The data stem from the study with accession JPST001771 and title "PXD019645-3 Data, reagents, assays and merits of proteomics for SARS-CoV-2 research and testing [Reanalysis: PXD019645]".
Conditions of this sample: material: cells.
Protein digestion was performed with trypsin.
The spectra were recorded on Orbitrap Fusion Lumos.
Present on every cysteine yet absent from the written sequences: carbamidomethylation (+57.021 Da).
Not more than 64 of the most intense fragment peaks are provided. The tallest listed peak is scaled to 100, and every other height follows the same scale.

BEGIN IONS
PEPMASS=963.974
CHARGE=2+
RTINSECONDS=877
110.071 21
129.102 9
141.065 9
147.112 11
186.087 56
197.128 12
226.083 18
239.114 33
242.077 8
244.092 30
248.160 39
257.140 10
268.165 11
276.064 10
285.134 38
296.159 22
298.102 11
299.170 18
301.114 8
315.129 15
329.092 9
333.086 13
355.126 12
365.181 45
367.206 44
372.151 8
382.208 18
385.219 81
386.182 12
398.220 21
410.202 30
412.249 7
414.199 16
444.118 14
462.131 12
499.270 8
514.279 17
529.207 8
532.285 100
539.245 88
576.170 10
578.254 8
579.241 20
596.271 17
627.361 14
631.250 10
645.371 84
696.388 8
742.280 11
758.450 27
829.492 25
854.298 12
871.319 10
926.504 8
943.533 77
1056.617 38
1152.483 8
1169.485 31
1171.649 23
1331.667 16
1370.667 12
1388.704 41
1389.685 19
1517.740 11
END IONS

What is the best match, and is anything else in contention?
[-17.0265]-QLANEGCDINAIIFHTK
Confidence: 0.99
Runners-up: none

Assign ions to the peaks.
110.07 -> imm. H, 129.10 -> y1-H2O+, 147.11 -> y1+, 186.09 -> int(AN), 197.13 -> a2+, 226.08 -> int(NE-H2O), 239.11 -> int(HT), 244.09 -> int(NE), 248.16 -> y2+, 257.14 -> int(FH-CO), 268.17 -> a3+, 276.06 -> int(CD), 285.13 -> int(FH), 296.16 -> b3+, 299.17 -> int(LAN), 301.11 -> int(NEG), 315.13 -> int(ANE), 333.09 -> int(GCD), 367.21 -> y3-H2O+, 372.15 -> int(ANEG), 382.21 -> a4+, 385.22 -> y3+, 386.18 -> int(FHT), 398.22 -> int(IFH), 410.20 -> b4+, 414.20 -> int(DINA), 514.28 -> y4-H2O+, 532.29 -> y4+, 539.25 -> b5+, 578.25 -> b6-H2O+, 579.24 -> b6-NH3+, 596.27 -> b6+, 627.36 -> y5-H2O+, 645.37 -> y5+, 758.45 -> y6+, 829.49 -> y7+, 854.30 -> b8-NH3+, 871.32 -> b8+, 926.50 -> y8-NH3+, 943.53 -> y8+, 1056.62 -> y9+, 1169.49 -> b11+, 1171.65 -> y10+, 1331.67 -> y11+, 1388.70 -> y12+, 1517.74 -> y13+

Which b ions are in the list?
b3, b4, b5, b6, b8 and b11.

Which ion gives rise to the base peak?
The ion y4+ accounts for m/z 532.285: the last 4 residues (FHTK), charge 1+.

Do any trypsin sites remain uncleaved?
No missed sites.

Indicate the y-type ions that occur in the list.
y1, y2, y3, y4, y5, y6, y7, y8, y9, y10, y11, y12 and y13.